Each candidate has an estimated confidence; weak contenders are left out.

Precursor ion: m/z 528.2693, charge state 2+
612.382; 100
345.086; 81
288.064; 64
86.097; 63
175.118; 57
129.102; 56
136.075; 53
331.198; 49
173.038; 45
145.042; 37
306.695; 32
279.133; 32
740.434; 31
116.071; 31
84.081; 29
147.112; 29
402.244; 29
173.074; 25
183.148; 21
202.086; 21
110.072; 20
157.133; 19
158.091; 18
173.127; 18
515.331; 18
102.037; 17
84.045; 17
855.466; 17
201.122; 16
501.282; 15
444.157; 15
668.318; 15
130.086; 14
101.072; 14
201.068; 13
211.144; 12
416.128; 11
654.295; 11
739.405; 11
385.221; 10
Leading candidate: unidentified
Neutral mass: 1054.524 Da

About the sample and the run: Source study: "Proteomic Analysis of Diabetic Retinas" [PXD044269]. The sample derives from Mus musculus. The sample: strain: C57BL/6J; material: retina; extract: global proteome (no glycan enrichment). Protease: trypsin. Acquisition details: instrument LTQ Orbitrap Velos, fragmentation HCD.